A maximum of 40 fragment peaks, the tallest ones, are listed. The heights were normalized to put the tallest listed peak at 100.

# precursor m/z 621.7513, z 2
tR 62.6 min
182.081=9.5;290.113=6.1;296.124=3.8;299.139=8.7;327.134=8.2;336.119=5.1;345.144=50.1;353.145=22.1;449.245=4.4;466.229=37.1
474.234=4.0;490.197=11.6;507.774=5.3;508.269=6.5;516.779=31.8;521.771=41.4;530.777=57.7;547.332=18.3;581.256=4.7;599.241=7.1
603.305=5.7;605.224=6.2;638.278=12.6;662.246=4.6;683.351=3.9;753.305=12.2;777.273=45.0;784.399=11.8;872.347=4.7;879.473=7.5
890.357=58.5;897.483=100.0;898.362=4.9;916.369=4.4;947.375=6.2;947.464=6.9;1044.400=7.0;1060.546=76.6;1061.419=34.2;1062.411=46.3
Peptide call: YYYDGDIGNY
Assignment confidence: secure
Mods: none
Calculated monoisotopic mass: 1241.4877 Da
Error: +0.3 ppm
Explained intensity: 45%
From protein: Histone deacetylase 2 (HDAC2, Q92769)
Location: 14-23
Species: Homo sapiens
Precursor neutral mass: 1241.488 Da
Annotated peaks: 182.081 is y1 | 296.124 is y2 | 299.139 is a2 | 327.134 is b2 | 336.119 is y3-NH3 | 353.145 is y3 | 466.229 is y4 | 490.197 is b3 | 581.256 is y5 | 605.224 is b4 | 638.278 is y6 | 662.246 is b5 | 753.305 is y7 | 777.273 is b6 | 872.347 is b7-H2O | 890.357 is b7 | 898.362 is y8-H2O | 916.369 is y8 | 947.375 is b8 | 1044.400 is b9-NH3 | 1061.419 is b9 | 1062.411 is y9-NH3

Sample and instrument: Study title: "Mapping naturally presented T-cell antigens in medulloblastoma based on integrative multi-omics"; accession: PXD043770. The sample was obtained from Homo sapiens. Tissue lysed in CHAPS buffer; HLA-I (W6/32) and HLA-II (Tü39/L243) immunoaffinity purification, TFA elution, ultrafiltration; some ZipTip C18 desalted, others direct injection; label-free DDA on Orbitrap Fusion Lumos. The samples were not digested with a protease. Fragmentation by CID; spectra measured on Orbitrap Fusion Lumos.